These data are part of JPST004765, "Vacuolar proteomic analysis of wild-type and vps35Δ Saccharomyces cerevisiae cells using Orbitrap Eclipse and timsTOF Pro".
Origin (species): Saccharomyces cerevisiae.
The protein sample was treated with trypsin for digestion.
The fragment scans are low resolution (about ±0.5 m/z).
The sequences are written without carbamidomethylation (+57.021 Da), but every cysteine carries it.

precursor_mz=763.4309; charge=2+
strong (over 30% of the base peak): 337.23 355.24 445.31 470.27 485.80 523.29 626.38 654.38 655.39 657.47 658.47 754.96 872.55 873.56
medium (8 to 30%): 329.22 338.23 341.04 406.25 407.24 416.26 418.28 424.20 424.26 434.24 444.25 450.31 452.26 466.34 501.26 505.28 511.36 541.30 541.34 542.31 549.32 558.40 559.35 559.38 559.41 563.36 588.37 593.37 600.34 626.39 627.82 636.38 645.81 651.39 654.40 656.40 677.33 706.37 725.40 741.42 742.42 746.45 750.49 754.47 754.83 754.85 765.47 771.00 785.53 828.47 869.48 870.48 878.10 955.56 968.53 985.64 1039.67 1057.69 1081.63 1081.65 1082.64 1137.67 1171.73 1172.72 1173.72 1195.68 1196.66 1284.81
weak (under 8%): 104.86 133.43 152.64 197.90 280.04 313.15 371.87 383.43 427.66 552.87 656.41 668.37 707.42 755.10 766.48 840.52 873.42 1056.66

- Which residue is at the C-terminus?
  The residue is lysine (K).

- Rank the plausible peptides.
  1. PGSIDAISQVINIAK [99%]

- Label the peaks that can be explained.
  470.27 -> b5, 445.31 -> y4, 523.29 -> b6-H2O, 657.47 -> y6, 337.23 -> b4-H2O, 872.55 -> y8, 355.24 -> b4, 654.38 -> b7, 968.53 -> b10, 541.30 -> b6, 558.40 -> y5, 452.26 -> b5-H2O, 754.47 -> precursor-H2O^2, 636.38 -> b7-H2O, 1039.67 -> y10-NH3, 985.64 -> y9, 785.53 -> y7, 1284.81 -> y12, 1081.65 -> b11, 626.39 -> a7, 869.48 -> b9, 741.42 -> b8, 1171.73 -> y11, 1195.68 -> b12, 313.15 -> y3-H2O, 1056.66 -> y10, 873.42 -> y8+i

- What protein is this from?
  Fatty acid synthase subunit beta (FAS1, P07149), residues 707 to 721.